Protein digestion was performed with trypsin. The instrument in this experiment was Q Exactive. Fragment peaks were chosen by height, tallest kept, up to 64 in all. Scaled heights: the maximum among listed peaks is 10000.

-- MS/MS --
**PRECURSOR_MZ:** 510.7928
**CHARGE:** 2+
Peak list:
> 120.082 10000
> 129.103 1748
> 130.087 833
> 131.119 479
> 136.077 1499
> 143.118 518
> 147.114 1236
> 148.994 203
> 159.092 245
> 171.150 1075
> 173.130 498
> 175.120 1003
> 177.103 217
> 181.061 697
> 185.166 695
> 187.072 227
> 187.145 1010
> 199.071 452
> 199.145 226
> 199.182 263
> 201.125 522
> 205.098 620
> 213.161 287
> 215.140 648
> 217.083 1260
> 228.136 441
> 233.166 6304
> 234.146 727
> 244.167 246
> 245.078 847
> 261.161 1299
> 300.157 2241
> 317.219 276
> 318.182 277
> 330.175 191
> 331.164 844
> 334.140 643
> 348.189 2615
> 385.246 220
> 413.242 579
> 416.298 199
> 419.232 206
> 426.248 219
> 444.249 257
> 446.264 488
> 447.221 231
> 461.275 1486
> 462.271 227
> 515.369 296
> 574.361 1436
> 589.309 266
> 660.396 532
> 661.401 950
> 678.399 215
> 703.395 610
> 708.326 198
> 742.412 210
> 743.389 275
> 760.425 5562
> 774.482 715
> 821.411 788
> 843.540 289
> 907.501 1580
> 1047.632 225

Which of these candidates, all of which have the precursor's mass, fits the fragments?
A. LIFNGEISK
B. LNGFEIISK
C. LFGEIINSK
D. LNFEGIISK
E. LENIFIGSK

C, peptide LFGEIINSK.

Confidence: 99%
Marked peaks: 147.114 = y1 | 234.146 = y2 | 348.189 = y3 | 461.275 = y4 | 574.361 = y5 | 703.395 = y6 | 760.425 = y7 | 907.501 = y8 | 261.161 = b2 | 318.182 = b3 | 447.221 = b4 | 129.103 = y1-H2O | 130.087 = y1-NH3 | 330.175 = y3-H2O | 331.164 = y3-NH3 | 444.249 = y4-NH3 | 742.412 = y7-H2O | 743.389 = y7-NH3 | 233.166 = a2 | 419.232 = a4 | 177.103 = internal FG-CO | 187.072 = internal GE | 205.098 = internal FG | 228.136 = internal IN | 300.157 = internal GEI | 334.140 = internal FGE | 413.242 = internal GEII | 120.082 = immonium F